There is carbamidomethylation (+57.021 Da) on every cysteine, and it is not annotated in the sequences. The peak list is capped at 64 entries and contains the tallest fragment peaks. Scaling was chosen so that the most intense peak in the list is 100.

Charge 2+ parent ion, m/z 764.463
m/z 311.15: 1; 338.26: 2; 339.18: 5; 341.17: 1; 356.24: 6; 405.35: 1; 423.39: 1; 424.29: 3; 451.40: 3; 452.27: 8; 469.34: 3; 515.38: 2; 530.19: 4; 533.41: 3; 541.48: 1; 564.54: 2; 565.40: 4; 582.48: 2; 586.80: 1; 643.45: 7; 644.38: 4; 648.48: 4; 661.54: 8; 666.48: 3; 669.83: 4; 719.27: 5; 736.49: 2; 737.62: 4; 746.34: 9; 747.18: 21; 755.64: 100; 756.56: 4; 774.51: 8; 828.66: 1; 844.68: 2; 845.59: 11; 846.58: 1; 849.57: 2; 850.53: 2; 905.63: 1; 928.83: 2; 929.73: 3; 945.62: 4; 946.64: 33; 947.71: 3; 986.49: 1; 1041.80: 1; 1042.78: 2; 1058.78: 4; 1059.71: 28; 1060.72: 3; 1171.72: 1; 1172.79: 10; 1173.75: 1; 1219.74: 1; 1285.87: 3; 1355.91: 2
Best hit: QNLIITAIQQNK(+8)K(+8) (very strong)
Chemical formula: C54[13C]12H118N16[15N]4O20; Theoretical neutral mass: 1526.9115 Da; Matched intensity: 74%; Backbone bonds with an ion: 9 of 12; Protein: DeoR family regulatory protein (NWMN_2213, A0A0H3KA23); Observed mass: 1526.911 Da
Identified fragments:
  338.26 b3-H2O
  339.18 b3-NH3
  356.24 b3
  405.35 y3
  451.40 b4-H2O
  452.27 b4-NH3
  469.34 b4
  533.41 y4
  564.54 b5-H2O
  565.40 b5-NH3
  582.48 b5
  661.54 y5
  666.48 b6-NH3
  736.49 b7-H2O
  737.62 b7-NH3
  755.64 parent-H2O++
  774.51 y6
  845.59 y7
  846.58 y7 isotope
  849.57 b8-H2O
  850.53 b8-NH3
  929.73 y8-NH3
  946.64 y8
  947.71 y8 isotope
  1059.71 y9
  1060.72 y9 isotope
  1172.79 y10
  1173.75 y10 isotope
  1219.74 b11-H2O
  1285.87 y11

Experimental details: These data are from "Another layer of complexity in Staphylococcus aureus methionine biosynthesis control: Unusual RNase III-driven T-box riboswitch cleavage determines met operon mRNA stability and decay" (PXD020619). Species of origin: Staphylococcus aureus subsp. aureus str. Newman. Conditions of this sample: strain: Newman; material: cells; medium: chemically defined medium without methionine; treatment: methionine addition after methionine deprivation; dose: 10 mM methionine. Proteins were subjected to digestion with trypsin. MS2 resolution: low (0.5 m/z tolerance).